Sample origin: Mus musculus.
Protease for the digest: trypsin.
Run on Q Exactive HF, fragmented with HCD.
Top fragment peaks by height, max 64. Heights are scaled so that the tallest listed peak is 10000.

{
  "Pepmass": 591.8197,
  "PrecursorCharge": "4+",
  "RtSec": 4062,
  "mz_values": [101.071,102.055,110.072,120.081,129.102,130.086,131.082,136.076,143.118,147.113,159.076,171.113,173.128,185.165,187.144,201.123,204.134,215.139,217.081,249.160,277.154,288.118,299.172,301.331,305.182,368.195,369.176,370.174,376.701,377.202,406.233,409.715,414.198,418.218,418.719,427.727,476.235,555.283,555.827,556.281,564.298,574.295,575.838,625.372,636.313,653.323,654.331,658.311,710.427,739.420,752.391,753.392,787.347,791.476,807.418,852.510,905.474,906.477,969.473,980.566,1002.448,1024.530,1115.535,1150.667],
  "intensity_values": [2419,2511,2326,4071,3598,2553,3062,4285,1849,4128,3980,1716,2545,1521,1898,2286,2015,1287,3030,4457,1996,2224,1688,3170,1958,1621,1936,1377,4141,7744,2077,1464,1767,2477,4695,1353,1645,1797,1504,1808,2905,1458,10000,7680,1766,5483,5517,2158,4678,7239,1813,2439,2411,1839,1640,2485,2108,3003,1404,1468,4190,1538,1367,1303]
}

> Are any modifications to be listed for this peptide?
Modifications to report: none.

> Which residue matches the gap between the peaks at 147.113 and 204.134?
The two peaks differ by 57.021; this matches glycine (G), residue mass 57.021.

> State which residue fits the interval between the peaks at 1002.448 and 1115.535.
It works out to 113.087, which fits leucine or isoleucine (L/I) (residue mass 113.084).

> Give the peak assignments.
y1 +K = 147.113; y2 +G = 204.134; y3^2 +G = 131.082; y7 = 739.420; y8 +L = 852.510; y9 +Q = 980.566; y11 +GL = 1150.667; y11^2 = 575.838; y12^2 +V = 625.372; y14^2 +GL = 710.427; b6 = 658.311; b10 = 1002.448; b11 +L = 1115.535; b13^2 +VG = 636.313; y1-H2O = 129.102; y1-NH3 = 130.086; a2 = 159.076; ESA internal = 288.118; GLQ internal = 299.172; imm. Q = 101.071; imm. E = 102.055

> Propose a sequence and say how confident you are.
- GERSVEESAGLVGLQLPRQPGGK	99%

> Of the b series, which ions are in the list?
b6, b10, b11 and b13.